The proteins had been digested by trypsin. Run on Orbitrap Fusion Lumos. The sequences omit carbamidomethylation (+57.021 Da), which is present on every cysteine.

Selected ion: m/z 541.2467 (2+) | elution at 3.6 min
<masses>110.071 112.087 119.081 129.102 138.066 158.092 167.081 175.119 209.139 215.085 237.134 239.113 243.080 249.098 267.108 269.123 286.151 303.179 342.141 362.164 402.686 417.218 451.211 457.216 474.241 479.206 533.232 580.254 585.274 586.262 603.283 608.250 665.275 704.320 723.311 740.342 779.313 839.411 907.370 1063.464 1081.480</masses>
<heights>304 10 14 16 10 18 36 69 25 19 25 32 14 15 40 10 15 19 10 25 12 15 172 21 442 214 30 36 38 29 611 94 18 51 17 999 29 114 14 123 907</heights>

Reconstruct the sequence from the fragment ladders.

From precursor m/z 541.2467 and charge 2+, the neutral mass comes to 1080.479 Da.

Beginning at water plus a proton (19.018), read the y ions from the C-terminus:
y1 175.119: +156.101 = R
y2 303.179: +128.060 = Q
y3 417.218: +114.039 = N
y4 474.241: +57.023 = G
y5 603.283: +129.042 = E
y6 740.342: +137.059 = H
y7 839.411: +99.069 = V
Last y ion to MH+: 242.08 = a gap of unknown composition

b ladder, read from the N-terminal end, beginning with a proton (1.007):
b ion 243.080: +242.073 = a gap of unknown composition
b ion 479.206: +236.126 = a gap consistent with H + V
b ion 608.250: +129.044 = E
b ion 665.275: +57.025 = G
b ion 779.313: +114.038 = N
b ion 907.370: +128.057 = Q
Delta mass, final b ion to full peptide (MH+ minus water): 156.11 = R

Partial sequence: [242.073]VHEGNQR.

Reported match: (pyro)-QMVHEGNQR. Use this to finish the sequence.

(pyro)-QM accounts for the 242.073 gap (calc. 242.073).
Calculated mass 1080.477 Da; observed 1080.479 Da.

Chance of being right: 0.99
Matched peaks: 110.07 [imm(H)] | 112.09 [imm(R-NH3)] | 158.09 [y1-NH3] | 175.12 [y1] | 209.14 [int VH-CO] | 215.09 [a2] | 237.13 [int VH] | 239.11 [int HE-CO] | 243.08 [b2] | 249.10 [int HE-H2O] | 267.11 [int HE] | 286.15 [y2-NH3] | 303.18 [y2] | 362.16 [y6-NH3++] | 417.22 [y3] | 451.21 [a4] | 457.22 [y4-NH3] | 474.24 [y4] | 479.21 [b4] | 580.25 [a5] | 585.27 [y5-H2O] | 586.26 [y5-NH3] | 603.28 [y5] | 608.25 [b5] | 665.28 [b6] | 723.31 [y6-NH3] | 740.34 [y6] | 779.31 [b7] | 839.41 [y7] | 907.37 [b8] | 1081.48 [prec]